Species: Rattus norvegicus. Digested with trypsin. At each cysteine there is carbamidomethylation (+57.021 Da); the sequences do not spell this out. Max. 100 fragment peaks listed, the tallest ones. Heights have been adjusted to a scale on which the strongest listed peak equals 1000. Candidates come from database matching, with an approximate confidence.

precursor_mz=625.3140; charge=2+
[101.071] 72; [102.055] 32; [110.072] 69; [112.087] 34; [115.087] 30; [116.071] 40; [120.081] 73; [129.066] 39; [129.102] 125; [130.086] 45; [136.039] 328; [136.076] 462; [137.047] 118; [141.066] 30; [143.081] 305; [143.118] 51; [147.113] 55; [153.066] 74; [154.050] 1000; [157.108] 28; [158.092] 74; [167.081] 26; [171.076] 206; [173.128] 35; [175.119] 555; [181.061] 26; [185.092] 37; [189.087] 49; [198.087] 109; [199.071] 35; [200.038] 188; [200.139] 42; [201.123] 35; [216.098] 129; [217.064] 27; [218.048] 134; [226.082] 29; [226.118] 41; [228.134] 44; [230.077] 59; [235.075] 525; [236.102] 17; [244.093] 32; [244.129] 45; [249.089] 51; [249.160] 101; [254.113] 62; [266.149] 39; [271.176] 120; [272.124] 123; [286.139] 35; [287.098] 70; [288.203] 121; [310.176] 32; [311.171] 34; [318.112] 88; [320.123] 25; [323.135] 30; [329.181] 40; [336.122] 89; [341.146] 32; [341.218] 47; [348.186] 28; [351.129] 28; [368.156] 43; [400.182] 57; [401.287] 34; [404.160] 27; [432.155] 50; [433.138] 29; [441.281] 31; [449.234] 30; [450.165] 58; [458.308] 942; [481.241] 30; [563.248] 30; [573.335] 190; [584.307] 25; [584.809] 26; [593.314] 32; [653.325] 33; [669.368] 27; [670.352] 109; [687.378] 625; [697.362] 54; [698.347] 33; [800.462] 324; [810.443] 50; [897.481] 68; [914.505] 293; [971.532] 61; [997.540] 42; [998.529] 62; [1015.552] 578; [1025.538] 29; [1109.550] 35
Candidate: SM(ox)TNINDGLLR [99%]
PTMs: oxidation on M2
Molecular formula: C50H88N16O19S
Precursor error: +0.2 ppm
Protein match: Inter-alpha-trypsin inhibitor heavy chain H3 (Itih3, Q63416)
Residues: 358-368
Taxon: Rattus norvegicus
Neutral mass: 1248.613 Da
Assigned peaks:
ion	m/z
y4	458.308
y6	687.378
y9	1015.552
y1	175.119
b2	235.075
y7	800.462
y8	914.505
b2-64	171.076
y5	573.335
int(TN)	216.098
b3-64	272.124
y2	288.203
y2-17	271.176
y6-17	670.352
int(TN-18)	198.087
b3	336.122
b3-18	318.112
y1-17	158.092
int(NDG)	287.098
y8-17	897.481
y9-17	998.529
int(ND)	230.077
b4	450.165
int(INDG)	400.182
int(M(ox)T)	249.089
b4-18	432.155
int(NI)	228.134
int(NI-28)	200.139
y9-18	997.540
int(TNI)	329.181
int(DGL)	286.139
imm. R-17	112.087
int(TNI-18)	311.171
y3	401.287
precursor-64(2+)	593.314
y4-17	441.281
b5	563.248
b4-17	433.138
y1-18	157.108
y6-18	669.368
b2-18	217.064